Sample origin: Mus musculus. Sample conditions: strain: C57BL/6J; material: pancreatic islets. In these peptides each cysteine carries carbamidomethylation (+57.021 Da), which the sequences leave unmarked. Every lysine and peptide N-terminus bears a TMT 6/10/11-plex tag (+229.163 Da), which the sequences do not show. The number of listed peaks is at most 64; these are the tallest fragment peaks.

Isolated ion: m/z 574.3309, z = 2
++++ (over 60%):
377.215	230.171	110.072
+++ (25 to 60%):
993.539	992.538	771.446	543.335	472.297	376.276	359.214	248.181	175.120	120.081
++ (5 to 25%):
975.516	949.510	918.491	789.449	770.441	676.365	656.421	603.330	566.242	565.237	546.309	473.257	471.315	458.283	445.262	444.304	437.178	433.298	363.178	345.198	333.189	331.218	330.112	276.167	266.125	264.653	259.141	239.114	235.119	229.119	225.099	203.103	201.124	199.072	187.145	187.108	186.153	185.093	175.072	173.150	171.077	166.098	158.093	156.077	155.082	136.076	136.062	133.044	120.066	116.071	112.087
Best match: Q(+0.98)LALN(+0.98)TTR (0.99)
Modifications: deamidation on Q1 and deamidation on N5 | Precursor error: +2.2 ppm | Bond coverage: 7 of 7 | From protein: Protein FAM151A (Fam151a, Q8QZW3) | Protein positions: 315-322 | Stretches of unproven order: none
Assigned peaks:
175.12	y1
276.17	y2
377.22	y3
676.37	y6
789.45	y7
359.21	b1
472.30	b2
543.34	b3
656.42	b4
771.45	b5
158.09	y1-NH3
259.14	y2-NH3
331.22	a1
444.30	a2
112.09	R-NH3 immonium
230.17	intact tag